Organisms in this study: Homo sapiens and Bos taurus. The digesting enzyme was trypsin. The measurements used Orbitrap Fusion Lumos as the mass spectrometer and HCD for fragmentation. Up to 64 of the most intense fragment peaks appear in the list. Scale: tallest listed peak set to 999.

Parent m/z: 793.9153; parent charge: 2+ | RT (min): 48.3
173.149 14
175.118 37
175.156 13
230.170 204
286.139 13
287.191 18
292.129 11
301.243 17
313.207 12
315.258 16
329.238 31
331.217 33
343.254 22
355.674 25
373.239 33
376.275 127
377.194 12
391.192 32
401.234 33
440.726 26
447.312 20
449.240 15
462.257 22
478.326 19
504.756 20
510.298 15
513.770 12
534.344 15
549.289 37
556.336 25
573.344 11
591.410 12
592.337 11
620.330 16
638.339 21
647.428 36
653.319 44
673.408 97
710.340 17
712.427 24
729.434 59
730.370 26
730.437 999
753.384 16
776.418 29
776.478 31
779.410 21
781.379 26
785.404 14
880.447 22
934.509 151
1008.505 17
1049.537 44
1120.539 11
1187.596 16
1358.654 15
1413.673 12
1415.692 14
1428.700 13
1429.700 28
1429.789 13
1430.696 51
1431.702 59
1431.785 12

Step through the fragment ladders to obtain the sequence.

The precursor at m/z 793.9153 with charge 2+ has a neutral mass of 1585.816 Da.

Take water plus a proton (19.018) as the start and read the y series from the C-terminus:
y1 175.118: +156.100 = R
y ion 934.509: +759.391 = a stretch of undetermined residues
y ion 1049.537: +115.028 = D
Between the last y ion and the whole peptide (MH+): 537.29 = a stretch of undetermined residues

b ions read from the N-terminal end; the starting point is a proton (1.007):
b1 287.191: +286.184 = G with the terminal +229.16
b2 401.234: +114.043 = N
b4 653.319: +252.085 = a gap that may be D + H (this step gives no order)
b5 710.340: +57.021 = G
b6 781.379: +71.039 = A
b7 880.447: +99.068 = V
b8 1008.505: +128.058 = Q

The complement of y 1049.537 lies 137.06 from b 401.234: H
The complement of y 175.118 lies 404.21 from b 1008.505: a stretch of undetermined residues

Sequence with mass gaps: [TMT6plex]-GNHDGAVQ[404.21]R.

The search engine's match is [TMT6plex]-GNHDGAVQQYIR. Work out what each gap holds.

404.21 = QYI (calculated 404.206)
Total: 1585.816 Da calculated, 1585.816 Da from the precursor.

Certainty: 99%
Ions assigned: y1 +R = 175.118, y8 = 934.509, y9 +D = 1049.537, b1 +[TMT6plex]-G = 287.191, b2 +N = 401.234, b4 +HD = 653.319, b5 +G = 710.340, b6 +A = 781.379, b6²⁺ = 391.192, b7 +V = 880.447, b7²⁺ = 440.726, b8 +Q = 1008.505, b8²⁺ = 504.756, a2 = 373.239, a3 = 510.298, a6 = 753.384, parent-NH3²⁺ = 785.404, cleaved tag = 230.170